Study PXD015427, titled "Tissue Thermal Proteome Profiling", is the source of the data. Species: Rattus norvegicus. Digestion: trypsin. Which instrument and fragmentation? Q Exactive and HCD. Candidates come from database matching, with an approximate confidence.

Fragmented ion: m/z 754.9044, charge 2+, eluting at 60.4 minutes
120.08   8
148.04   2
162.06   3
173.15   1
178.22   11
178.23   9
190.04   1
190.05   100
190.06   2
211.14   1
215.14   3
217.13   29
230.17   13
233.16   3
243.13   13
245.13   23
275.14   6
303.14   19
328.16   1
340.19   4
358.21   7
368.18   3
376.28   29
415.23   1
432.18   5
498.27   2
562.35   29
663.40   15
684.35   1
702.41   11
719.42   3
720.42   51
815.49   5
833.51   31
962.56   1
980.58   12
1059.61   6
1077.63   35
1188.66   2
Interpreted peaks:
120.08,F immonium
162.06,a1+
190.05,b1+
215.14,internal IE-CO
217.13,internal PF-CO
230.17,cleaved tag
243.13,internal IE
245.13,internal PF
275.14,a2+
303.14,b2+
340.19,internal IEP
358.21,internal PFL
368.18,b3-CH4SO+
376.28,y1+
415.23,internal PFLG
432.18,b3+
562.35,y2+
663.40,y3+
702.41,y4-H2O+
720.42,y4+
815.49,y5-H2O+
833.51,y5+
962.56,y6-H2O+
980.58,y6+
1059.61,y7-H2O+
1077.63,y7+
1188.66,y8-H2O+
Possible sequences:
1. [Acetyl]-M[Oxidation]IEPFLGTWK[TMT6plex] (firm)
Mods: acetylation on the N-terminus, oxidation on M1 and a TMT 6/10/11-plex tag on K10; Calculated mass: 1507.7948 Da; Intensity explained: 92%; Bond coverage: 9 of 9; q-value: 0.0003; Species: Rattus norvegicus; Neutral mass: 1507.794 Da